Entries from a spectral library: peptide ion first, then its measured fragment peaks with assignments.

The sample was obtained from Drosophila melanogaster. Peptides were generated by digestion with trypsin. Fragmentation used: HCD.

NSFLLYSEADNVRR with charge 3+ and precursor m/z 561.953
1092.510 (10) y9-NH3, 966.508 (7)
947.477 (5), 930.448 (13) y8-NH3+i
929.448 (12) y8-NH3, 790.370 (4)
742.392 (6), 715.360 (7)
713.372 (8) y6-NH3, 668.857 (10)
642.331 (5) y5-NH3, 612.316 (17)
611.814 (7) y10²⁺, 559.330 (4)
555.773 (17) y9²⁺+i, 555.272 (15) y9²⁺
544.334 (8) y4, 527.307 (12) y4-NH3
474.241 (8) y8²⁺+i, 473.741 (8) y8²⁺
447.315 (4), 376.276 (18)
365.702 (13) y6²⁺, 349.151 (21) b3
348.192 (4) int SFL, 333.213 (5)
332.125 (7) b3-NH3, 331.140 (7) b3-H2O
314.115 (6), 303.147 (4)
277.155 (5) int LY, 272.670 (24) y4²⁺
272.103 (5), 261.160 (15) int FL
260.103 (6), 249.160 (14) int LY-CO
248.181 (6), 235.108 (11) int SF
234.145 (14), 233.165 (15) int FL-CO
230.170 (26), 230.114 (24)
227.856 (5), 227.176 (6) int LL
223.108 (7), 217.082 (7) int SE
207.113 (13) int SF-CO, 202.083 (16) b2
199.181 (15) int LL-CO, 187.144 (5)
184.072 (5) b2-H2O, 175.119 (58) y1
174.088 (28) a2, 159.092 (5)
159.077 (12), 158.093 (7) y1-NH3
157.061 (19), 147.113 (7)
136.076 (78) imm(Y), 120.081 (100) imm(F)
116.071 (5), 115.050 (13)
112.087 (10) imm(R-NH3), 110.072 (6)
ID confidence: 99%

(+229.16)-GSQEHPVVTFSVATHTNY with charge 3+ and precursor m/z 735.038
1314.736 (18), 1313.739 (14)
1310.729 (21), 1239.700 (4)
1124.663 (6), 1069.651 (6)
1027.482 (12), 885.474 (4)
857.532 (7), 855.431 (5)
799.503 (4), 769.378 (5)
768.386 (30) b5, 740.392 (18) b12-H2O²⁺
726.394 (4), 725.925 (7)
699.866 (5) b11²⁺, 690.861 (12) b11-H2O²⁺
684.922 (5), 632.318 (4)
631.327 (52) b4, 628.380 (6)
603.332 (17) a4, 582.816 (5) b9²⁺
573.811 (12) b9-H2O²⁺, 570.299 (6)
569.288 (4), 560.362 (10)
534.232 (5) y4, 532.292 (13) b8²⁺
518.294 (4), 516.221 (5) y4-H2O
502.284 (14) b3, 497.330 (4)
482.757 (15) b7²⁺, 477.816 (16)
477.314 (10), 474.289 (4) a3
468.760 (17), 433.223 (10) b6²⁺
392.716 (5), 384.697 (33) b5²⁺
376.276 (11), 370.699 (15)
345.197 (5), 301.140 (5)
298.140 (4), 296.198 (4) int PVV
283.129 (4), 239.114 (13) int TH
230.170 (29) intact tag, 221.104 (4) int TH-H2O
214.108 (6), 197.129 (17) int PV
186.113 (4), 175.119 (11)
173.092 (4) int AT, 169.134 (27) int PV-CO
169.097 (7), 145.097 (7) int AT-CO
141.103 (6), 136.076 (7) imm(Y)
120.081 (10) imm(F), 110.072 (100) imm(H)
ID confidence: 99%

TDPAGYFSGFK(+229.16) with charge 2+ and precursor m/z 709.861
1458.464 (3), 1210.200 (3)
1105.587 (3) y8, 1046.563 (3)
1034.550 (8) y7, 827.800 (3)
814.467 (33) y5, 667.398 (56) y4
649.386 (3) y4-H2O, 580.366 (42) y3
523.344 (23) y2, 508.255 (7)
492.266 (5), 478.321 (3)
442.194 (4) b5, 389.182 (6) int PAGY
376.276 (50) y1, 361.187 (42)
341.145 (3) int DPAG, 335.124 (5)
324.119 (3), 319.129 (3)
314.134 (4) b3, 307.129 (3)
296.124 (5) b3-H2O, 292.129 (7) int AGY
284.124 (9) int DPA, 283.145 (5)
274.118 (11), 268.129 (6)
266.113 (3), 264.134 (4)
248.181 (3), 243.145 (9)
235.108 (6), 230.170 (71) intact tag
226.119 (100) int PAG, 221.092 (9)
217.098 (4), 217.082 (11) b2
213.761 (8), 213.754 (6)
213.087 (8), 193.097 (20)
189.087 (10) a2, 188.658 (3)
188.160 (10), 186.153 (4)
185.092 (4), 176.160 (3)
175.119 (6), 173.150 (3)
171.076 (13), 169.097 (81)
160.751 (4), 147.113 (3)
141.102 (82), 136.076 (56) imm(Y)
120.740 (4), 120.081 (41) imm(F)
116.071 (3), 115.087 (5)
106.120 (5), 100.097 (3)
ID confidence: 99%

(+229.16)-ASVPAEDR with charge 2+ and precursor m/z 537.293
919.462 (8), 918.464 (5)
916.451 (19), 915.454 (8)
898.428 (4), 844.418 (5)
655.398 (9) b5, 627.403 (5) a5
587.278 (17) y5, 572.324 (4)
570.252 (20) y5-NH3, 527.247 (6)
494.285 (8), 487.308 (49) b3
473.255 (6), 469.297 (6) b3-H2O
459.313 (22) a3, 430.192 (5)
413.166 (13) int PAED, 388.239 (49) b2
384.151 (4), 376.276 (8)
360.244 (14) a2, 360.029 (7)
359.156 (5), 359.029 (6)
344.976 (16), 301.207 (26) b1
300.061 (50), 299.062 (69)
298.140 (18) int PAE, 290.146 (35) y2
281.051 (6), 273.212 (17) a1
273.120 (13) y2-NH3, 255.109 (8)
248.181 (7), 245.077 (5)
239.095 (7), 230.176 (5)
230.170 (69) intact tag, 230.114 (11)
225.043 (9), 212.103 (4)
188.160 (10), 186.153 (5)
185.092 (5), 176.160 (5)
175.119 (100) y1, 169.097 (26)
168.055 (11), 167.056 (37)
158.093 (24) y1-NH3, 158.056 (7)
149.045 (12), 141.102 (16)
138.604 (5), 116.071 (13)
115.087 (10), 112.087 (12) imm(R-NH3)
110.072 (6), 106.119 (6)
102.056 (6) imm(E), 101.072 (8)
ID confidence: 99%

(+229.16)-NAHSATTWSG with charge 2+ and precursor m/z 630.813
912.475 (5) b7, 894.466 (12) b7-H2O
884.481 (5) a7, 876.454 (7)
868.448 (4), 850.435 (5)
811.428 (13) b6, 793.417 (11) b6-H2O
783.433 (6) a6, 767.398 (6)
710.380 (24) b5, 692.370 (9) b5-H2O
682.385 (8) a5, 639.343 (34) b4
621.332 (6) b4-H2O, 611.348 (8) a4
552.311 (48) b3, 524.316 (19) a3
518.781 (6), 456.742 (4) b7²⁺
447.736 (8) b7-H2O²⁺, 438.731 (37)
434.728 (4), 429.726 (6)
425.723 (11), 416.717 (3)
415.251 (59) b2, 406.218 (13) b6²⁺
397.212 (66) b6-H2O²⁺, 392.220 (4)
388.207 (16), 387.256 (16) a2
384.204 (10), 383.215 (3)
355.694 (30) b5²⁺, 349.151 (3) y3
346.688 (42) b5-H2O²⁺, 344.214 (20) b1
341.696 (8), 340.689 (3)
332.691 (16), 332.125 (9)
320.175 (95), 311.170 (55)
306.177 (21), 305.169 (4)
297.172 (8), 288.135 (8) int TW
285.664 (4), 276.659 (64)
274.119 (6) int WS, 262.661 (45)
260.140 (13) int TW-CO, 257.093 (6)
242.114 (7), 230.170 (10) intact tag
187.087 (6), 185.092 (8)
170.060 (7), 163.072 (8) y2
159.092 (100) imm(W), 159.077 (6) int SA
132.081 (10), 110.072 (29) imm(H)
ID confidence: 99%

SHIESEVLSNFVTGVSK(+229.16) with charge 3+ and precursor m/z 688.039
2045.722 (23), 1988.292 (20)
1650.183 (18), 1487.703 (15)
909.633 (17), 871.335 (19)
819.514 (20) y6, 782.367 (34) b7
720.444 (50) y5, 683.301 (46) b6
665.290 (35) b6-H2O, 619.399 (39) y4
598.159 (16), 581.166 (15)
501.780 (15), 477.232 (17)
467.225 (31) b4, 463.307 (92) y2
407.926 (20), 401.393 (17)
398.610 (17), 389.477 (15)
376.276 (40) y1, 338.183 (45) b3
296.678 (14), 293.895 (16)
271.660 (20), 244.149 (14)
234.123 (14), 230.171 (95) intact tag
226.533 (14), 225.098 (100) b2
215.004 (13), 201.124 (18) int LS
193.940 (15), 192.836 (15)
188.160 (17), 181.442 (14)
175.119 (29), 174.686 (14)
161.031 (13), 160.745 (18)
152.531 (14), 138.601 (15)
138.599 (17), 120.739 (16)
120.081 (89) imm(F), 116.413 (15)
115.900 (16), 110.467 (14)
110.341 (14), 110.072 (16) imm(H)
106.118 (12), 106.115 (14)
106.113 (22), 103.369 (15)
103.055 (17)
ID confidence: 99%